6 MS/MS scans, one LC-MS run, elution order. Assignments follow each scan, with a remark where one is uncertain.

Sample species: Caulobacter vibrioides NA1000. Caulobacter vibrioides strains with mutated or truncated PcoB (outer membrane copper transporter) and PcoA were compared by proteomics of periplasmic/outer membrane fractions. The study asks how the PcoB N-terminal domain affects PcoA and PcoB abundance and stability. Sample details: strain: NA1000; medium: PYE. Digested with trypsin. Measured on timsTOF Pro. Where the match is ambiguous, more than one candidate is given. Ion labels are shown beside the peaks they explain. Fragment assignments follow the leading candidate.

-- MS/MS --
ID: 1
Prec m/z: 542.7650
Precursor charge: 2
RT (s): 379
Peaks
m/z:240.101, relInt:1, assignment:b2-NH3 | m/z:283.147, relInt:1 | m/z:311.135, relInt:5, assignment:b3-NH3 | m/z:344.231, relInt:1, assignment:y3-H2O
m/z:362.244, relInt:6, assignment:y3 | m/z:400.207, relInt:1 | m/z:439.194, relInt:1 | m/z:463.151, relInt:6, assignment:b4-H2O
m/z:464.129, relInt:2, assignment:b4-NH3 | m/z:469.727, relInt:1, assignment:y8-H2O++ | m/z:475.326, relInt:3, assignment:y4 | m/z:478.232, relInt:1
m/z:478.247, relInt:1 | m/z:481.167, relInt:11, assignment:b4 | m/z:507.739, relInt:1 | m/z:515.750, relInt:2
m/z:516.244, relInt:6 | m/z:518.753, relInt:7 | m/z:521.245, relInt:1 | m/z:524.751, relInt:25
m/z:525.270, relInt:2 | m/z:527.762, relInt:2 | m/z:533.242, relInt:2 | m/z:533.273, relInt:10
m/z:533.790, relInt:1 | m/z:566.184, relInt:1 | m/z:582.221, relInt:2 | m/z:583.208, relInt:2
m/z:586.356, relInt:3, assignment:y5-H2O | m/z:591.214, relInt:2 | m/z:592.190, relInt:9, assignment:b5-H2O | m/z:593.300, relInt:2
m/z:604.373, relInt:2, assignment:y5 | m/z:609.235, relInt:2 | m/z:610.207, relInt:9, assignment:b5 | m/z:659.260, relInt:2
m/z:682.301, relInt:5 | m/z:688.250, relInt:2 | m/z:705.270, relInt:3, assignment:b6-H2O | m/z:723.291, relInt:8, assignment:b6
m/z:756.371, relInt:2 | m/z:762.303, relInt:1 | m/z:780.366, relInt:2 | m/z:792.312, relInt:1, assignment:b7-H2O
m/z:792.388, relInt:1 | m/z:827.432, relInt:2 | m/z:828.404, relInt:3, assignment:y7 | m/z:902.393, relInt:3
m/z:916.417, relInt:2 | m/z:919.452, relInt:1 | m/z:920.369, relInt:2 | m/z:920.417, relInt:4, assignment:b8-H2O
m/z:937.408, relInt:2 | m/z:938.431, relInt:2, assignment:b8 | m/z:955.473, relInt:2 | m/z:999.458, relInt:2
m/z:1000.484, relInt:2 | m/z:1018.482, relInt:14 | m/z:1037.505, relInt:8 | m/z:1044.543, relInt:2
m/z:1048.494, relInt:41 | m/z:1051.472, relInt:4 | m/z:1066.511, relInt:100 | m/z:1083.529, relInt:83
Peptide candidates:
1. QQAEEISKK, carrying an aluminium ion in place of three protons (+23.958 Da) at an undetermined site (0.90)
Taxon: Caulobacter vibrioides

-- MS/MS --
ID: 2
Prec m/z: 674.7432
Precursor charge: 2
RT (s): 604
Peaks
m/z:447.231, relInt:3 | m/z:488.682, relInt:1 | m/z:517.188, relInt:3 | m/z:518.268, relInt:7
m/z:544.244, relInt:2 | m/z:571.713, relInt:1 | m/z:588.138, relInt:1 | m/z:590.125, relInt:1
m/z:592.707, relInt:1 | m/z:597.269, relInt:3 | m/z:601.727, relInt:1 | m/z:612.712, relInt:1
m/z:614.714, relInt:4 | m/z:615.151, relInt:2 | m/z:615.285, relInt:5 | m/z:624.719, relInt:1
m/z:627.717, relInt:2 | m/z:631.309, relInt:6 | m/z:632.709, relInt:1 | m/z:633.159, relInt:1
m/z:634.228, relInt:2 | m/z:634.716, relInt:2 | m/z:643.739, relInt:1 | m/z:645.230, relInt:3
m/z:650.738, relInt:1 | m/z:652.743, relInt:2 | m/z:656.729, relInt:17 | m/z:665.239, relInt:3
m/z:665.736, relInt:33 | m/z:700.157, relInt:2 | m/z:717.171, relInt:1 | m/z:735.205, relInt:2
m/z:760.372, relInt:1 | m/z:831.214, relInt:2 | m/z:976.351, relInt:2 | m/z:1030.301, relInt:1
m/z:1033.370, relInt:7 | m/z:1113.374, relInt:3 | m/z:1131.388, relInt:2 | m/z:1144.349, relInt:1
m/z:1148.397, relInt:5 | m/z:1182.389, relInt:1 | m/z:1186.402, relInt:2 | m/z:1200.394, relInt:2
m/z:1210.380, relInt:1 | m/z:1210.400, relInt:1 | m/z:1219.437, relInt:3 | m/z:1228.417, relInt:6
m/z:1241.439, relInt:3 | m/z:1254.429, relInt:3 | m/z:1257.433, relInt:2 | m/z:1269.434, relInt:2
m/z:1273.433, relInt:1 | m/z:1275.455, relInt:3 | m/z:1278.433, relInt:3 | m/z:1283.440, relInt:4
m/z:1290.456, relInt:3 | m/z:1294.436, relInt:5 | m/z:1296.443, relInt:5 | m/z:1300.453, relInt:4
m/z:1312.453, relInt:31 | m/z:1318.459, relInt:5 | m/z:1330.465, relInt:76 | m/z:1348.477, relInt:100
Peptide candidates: unknown

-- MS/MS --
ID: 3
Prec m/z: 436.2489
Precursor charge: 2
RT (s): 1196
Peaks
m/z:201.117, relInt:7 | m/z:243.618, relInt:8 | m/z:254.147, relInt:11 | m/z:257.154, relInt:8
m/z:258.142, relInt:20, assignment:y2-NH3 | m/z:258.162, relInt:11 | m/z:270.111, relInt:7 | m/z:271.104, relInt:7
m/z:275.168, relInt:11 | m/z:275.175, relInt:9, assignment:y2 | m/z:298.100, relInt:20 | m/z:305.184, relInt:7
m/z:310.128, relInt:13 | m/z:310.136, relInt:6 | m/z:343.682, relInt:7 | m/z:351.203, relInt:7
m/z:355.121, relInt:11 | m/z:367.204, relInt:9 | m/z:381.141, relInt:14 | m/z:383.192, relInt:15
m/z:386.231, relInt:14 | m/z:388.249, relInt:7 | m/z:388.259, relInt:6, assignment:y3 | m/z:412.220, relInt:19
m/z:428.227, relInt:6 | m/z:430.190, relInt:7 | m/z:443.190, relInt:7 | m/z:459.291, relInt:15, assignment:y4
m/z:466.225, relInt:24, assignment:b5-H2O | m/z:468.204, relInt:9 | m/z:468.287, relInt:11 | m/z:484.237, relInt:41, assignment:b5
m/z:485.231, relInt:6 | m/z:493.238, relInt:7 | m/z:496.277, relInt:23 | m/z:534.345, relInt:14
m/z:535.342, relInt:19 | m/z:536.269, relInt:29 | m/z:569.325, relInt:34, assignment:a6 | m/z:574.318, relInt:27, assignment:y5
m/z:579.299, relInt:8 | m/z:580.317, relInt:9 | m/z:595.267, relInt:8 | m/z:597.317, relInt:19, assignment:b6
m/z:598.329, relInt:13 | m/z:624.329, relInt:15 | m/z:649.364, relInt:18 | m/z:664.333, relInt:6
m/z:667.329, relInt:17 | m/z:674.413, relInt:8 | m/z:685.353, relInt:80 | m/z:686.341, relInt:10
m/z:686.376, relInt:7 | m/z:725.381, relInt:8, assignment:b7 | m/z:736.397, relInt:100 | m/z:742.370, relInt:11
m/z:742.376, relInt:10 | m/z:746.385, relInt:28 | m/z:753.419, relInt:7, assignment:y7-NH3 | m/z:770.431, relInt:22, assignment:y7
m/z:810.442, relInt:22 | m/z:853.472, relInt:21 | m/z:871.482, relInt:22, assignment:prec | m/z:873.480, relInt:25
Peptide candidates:
1. TLT(-18.01)DAIQK (0.65)
2. T(-18.01)LTDAIQK (0.20)
3. another sequence or form (0.15)
Taxon: Caulobacter vibrioides

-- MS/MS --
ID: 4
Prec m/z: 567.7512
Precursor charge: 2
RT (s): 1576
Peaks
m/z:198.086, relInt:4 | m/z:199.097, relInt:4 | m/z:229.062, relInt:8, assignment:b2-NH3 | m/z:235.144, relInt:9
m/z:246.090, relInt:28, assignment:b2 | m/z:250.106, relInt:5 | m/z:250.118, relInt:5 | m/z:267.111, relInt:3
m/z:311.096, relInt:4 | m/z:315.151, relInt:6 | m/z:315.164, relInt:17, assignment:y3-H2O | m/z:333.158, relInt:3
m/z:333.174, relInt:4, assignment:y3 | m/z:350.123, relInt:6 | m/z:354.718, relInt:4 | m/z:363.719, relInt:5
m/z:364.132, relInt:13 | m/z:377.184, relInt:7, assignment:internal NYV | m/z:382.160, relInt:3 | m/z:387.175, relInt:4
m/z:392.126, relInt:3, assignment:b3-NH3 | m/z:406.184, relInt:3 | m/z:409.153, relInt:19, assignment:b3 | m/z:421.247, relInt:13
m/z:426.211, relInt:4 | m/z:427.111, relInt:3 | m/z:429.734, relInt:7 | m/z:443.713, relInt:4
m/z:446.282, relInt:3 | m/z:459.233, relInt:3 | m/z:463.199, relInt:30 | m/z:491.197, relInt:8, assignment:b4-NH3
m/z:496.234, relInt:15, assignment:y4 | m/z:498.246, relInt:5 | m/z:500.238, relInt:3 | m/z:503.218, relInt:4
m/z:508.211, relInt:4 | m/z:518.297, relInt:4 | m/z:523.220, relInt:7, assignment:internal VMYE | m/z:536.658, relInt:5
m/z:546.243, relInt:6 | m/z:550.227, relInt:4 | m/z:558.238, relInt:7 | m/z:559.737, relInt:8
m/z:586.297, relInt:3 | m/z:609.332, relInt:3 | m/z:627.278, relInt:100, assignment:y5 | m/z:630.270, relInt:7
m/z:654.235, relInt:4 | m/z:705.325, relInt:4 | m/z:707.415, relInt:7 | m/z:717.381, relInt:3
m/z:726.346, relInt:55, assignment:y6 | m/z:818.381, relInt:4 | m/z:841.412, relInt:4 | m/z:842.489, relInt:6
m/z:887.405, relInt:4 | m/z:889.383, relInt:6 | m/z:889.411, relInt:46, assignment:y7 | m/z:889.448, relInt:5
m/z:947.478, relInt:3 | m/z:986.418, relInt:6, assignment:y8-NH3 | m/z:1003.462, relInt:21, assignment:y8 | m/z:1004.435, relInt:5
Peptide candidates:
1. MNYVMYEGK (0.99)
Cleavages seen: 6 of 8
Taxon: Caulobacter vibrioides
Specificity: one end was not made by the enzyme

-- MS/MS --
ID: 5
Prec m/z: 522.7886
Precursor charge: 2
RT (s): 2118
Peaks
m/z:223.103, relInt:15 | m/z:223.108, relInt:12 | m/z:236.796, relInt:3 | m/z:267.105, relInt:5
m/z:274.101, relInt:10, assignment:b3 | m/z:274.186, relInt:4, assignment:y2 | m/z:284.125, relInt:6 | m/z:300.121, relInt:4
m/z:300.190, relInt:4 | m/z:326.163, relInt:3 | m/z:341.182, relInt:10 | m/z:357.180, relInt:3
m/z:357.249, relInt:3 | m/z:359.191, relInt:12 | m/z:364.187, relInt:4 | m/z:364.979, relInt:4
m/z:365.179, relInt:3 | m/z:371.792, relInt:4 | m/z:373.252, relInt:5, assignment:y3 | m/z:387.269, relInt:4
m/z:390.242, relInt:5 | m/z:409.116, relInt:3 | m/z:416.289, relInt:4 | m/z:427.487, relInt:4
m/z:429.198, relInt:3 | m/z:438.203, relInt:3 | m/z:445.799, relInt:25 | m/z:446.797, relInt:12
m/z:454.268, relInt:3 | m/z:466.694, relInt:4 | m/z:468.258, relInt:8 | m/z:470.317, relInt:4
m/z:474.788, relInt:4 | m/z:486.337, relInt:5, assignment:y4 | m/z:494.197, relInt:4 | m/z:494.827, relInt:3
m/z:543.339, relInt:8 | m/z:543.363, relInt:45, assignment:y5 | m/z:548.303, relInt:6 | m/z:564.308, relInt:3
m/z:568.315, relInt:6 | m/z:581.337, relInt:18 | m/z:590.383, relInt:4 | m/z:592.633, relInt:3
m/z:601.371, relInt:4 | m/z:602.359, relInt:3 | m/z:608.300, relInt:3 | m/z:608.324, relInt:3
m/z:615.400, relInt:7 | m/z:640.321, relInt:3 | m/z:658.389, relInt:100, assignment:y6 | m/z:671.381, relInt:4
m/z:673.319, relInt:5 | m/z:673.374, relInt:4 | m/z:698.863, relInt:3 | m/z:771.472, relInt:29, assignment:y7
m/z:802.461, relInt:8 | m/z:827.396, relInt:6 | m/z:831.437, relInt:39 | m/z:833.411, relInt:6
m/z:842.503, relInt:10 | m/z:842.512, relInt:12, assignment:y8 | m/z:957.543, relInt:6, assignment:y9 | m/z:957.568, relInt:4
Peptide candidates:
1. SDALDGLVVR (0.99)
Cleavages seen: 8 of 9
Taxon: Caulobacter vibrioides
Specificity: one end was not made by the enzyme

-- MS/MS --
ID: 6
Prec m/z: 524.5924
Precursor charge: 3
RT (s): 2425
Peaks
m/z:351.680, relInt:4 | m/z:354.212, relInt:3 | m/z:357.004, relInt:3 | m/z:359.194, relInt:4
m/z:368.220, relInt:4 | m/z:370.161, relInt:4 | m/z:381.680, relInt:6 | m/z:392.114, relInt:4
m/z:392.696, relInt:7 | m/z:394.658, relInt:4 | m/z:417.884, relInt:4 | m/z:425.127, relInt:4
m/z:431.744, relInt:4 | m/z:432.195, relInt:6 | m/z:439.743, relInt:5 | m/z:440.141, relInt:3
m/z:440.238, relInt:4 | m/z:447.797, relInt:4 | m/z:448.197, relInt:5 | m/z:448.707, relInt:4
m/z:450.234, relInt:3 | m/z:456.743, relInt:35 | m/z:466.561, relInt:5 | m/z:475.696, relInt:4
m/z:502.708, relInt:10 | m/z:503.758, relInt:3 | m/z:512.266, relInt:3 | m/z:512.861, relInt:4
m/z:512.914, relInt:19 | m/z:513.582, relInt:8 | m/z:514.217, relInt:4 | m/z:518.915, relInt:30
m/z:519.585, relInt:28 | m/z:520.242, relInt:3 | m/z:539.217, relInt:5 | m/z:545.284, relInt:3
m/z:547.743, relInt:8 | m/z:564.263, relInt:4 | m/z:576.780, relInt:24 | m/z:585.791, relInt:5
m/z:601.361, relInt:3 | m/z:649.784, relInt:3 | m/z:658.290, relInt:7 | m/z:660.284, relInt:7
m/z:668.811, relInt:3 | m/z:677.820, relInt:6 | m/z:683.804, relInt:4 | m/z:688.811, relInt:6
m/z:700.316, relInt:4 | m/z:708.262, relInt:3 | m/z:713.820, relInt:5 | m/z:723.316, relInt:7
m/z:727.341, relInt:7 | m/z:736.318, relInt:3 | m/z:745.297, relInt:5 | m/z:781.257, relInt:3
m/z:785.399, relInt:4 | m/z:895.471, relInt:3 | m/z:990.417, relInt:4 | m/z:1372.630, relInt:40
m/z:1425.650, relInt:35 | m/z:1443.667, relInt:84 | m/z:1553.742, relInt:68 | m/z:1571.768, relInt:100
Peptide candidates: unidentified